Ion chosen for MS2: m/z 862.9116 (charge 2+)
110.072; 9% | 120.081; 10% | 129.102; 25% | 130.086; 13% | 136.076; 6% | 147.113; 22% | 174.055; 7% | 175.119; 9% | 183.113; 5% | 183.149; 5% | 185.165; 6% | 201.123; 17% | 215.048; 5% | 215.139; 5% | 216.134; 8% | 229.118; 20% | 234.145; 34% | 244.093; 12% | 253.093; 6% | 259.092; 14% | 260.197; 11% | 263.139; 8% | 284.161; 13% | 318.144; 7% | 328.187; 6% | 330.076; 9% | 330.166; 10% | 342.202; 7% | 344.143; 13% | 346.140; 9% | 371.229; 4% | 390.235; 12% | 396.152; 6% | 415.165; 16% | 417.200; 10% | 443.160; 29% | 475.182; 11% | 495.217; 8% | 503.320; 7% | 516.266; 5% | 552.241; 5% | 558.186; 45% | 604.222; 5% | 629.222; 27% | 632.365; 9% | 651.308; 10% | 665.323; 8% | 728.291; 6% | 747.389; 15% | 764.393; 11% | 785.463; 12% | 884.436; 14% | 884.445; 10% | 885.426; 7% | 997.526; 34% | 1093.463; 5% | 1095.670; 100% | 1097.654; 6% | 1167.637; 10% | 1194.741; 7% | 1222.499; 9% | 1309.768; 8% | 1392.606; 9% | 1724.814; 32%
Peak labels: 147.113 = y1 +K, 234.145 = y2 +S, 390.235 = y4 +GV, 503.320 = y5 +L, 632.365 = y6 +E, 747.389 = y7 +D, 884.445 = y8 +H, 997.526 = y9 +L, 1167.637 = y11 +AV, 215.048 = b2 +C(pyrocam)A, 330.076 = b3 +D, 443.160 = b4 +L, 558.186 = b5 +D, 629.222 = b6 +A, 728.291 = b7 +V, 1093.463 = b10 +LHD, 1222.499 = b11 +E, 1392.606 = b13 +LG, 129.102 = y1-H2O, 130.086 = y1-NH3, 216.134 = y2-H2O, 415.165 = a4, 1724.814 = parent, 344.143 = internal DLD, 495.217 = internal LHDE, 110.072 = Imm-H
First choice: C(pyrocam)ADLDAVLHDELGVSK (confidence 75%)
Observed mass: 1723.809 Da

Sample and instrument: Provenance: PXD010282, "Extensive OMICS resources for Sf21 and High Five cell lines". Species listed for the study: Spodoptera frugiperda and Trichoplusia ni. Recorded for this sample: strain: Sf21; material: cells; extract: tryptic peptides, high pH reversed-phase prefractionated; method: MaxQuant Andromeda peak list, HCD FTMS. The protease here was trypsin. Charge deconvolution was applied to those fragments whose charge was readable.